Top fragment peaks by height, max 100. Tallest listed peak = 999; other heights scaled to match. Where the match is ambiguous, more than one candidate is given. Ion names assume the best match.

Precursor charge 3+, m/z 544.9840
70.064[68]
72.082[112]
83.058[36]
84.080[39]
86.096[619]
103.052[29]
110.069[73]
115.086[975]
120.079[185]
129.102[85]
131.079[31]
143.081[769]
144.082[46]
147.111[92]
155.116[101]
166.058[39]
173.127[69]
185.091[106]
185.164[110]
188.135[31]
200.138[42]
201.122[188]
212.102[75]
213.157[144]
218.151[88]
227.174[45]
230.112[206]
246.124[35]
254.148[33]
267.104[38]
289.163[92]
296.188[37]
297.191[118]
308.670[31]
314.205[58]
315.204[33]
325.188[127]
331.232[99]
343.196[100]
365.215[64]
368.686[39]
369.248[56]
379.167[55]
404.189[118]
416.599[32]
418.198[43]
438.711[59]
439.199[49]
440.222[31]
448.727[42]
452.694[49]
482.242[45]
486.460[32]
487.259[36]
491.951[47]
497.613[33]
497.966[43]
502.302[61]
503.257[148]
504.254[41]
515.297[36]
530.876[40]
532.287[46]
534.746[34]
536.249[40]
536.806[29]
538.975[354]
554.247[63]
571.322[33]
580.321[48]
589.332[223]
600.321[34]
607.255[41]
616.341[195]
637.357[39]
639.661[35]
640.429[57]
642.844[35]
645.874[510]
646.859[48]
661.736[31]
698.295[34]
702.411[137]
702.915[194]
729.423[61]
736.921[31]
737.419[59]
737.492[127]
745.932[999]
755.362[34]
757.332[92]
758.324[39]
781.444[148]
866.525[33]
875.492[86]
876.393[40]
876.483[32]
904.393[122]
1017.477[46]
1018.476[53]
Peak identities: -
Best hit: unidentified

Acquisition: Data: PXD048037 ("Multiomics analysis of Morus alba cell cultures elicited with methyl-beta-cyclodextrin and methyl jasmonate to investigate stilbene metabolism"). The sample was prepared from Morus alba. Recorded for this sample: material: suspension culture cells; extract: total protein, phenol extraction, tryptic digest; time: 72 h. The protease used was trypsin. Data were collected with CID fragmentation on 6550 iFunnel Q-TOF LC/MS.